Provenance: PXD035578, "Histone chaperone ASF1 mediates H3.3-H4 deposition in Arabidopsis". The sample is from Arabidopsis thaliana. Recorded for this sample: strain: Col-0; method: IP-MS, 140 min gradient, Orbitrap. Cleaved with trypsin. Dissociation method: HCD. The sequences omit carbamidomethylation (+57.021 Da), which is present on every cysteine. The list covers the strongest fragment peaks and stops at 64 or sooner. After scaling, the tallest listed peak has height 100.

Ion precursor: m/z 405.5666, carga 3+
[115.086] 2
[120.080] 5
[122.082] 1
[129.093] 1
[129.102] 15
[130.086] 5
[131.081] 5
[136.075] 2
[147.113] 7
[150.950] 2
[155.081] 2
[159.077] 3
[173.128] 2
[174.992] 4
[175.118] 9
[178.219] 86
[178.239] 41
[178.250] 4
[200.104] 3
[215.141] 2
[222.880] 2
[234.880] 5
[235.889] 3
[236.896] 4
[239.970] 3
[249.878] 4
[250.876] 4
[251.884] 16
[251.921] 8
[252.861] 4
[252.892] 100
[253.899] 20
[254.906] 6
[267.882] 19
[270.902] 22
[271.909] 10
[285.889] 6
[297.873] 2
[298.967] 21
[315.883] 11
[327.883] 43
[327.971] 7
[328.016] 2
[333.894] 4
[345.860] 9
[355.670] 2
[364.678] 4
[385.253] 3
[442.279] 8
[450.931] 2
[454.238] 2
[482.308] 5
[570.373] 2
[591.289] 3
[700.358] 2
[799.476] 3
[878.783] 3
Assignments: 175.118 (y1) | 442.279 (y4) | 570.373 (y5) | 799.476 (y7) | 159.077 (b2) | 131.081 (a2)
First choice: ASSAVTQKPGIR
ID confidence: highly likely, 90%
Molecular formula: C51H91N17O17
Monoisotopic mass: 1213.6779 Da
Mass error: +0.1 ppm
Explained intensity: 5%
Backbone bonds with an ion: 5 of 11
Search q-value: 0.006
Observed mass: 1213.678 Da
Residues whose order the peaks leave open: A1-S2, S3-V5, T6-Q7, P9-I11